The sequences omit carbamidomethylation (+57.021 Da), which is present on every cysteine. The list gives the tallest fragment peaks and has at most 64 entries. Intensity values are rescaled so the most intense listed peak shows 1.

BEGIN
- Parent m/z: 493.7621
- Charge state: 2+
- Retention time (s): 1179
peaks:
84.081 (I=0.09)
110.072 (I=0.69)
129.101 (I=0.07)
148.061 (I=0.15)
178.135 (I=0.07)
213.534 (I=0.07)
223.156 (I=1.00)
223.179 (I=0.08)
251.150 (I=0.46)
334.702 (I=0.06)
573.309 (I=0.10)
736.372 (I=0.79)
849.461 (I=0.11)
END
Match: HIYAVGGNR
Certainty: high, 90%
Modified residues: none; Calculated monoisotopic mass: 985.5094 Da; Error: +0.3 ppm; Share of listed intensity explained: 84%; Cleavages seen: 3 of 8; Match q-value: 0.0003; Measured neutral mass: 985.510 Da; Order not fixed by the main ion series: A4-R9
Marked peaks: 110.072: imm H | 223.156: a2 | 251.150: b2 | 573.309: y6 | 736.372: y7 | 849.461: y8

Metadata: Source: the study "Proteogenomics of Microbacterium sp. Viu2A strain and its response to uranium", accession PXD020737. The sample was sourced from Microbacterium sp. Sample conditions: strain: Viu2A. Peptides were produced with trypsin as the protease. The data come from Q Exactive HF.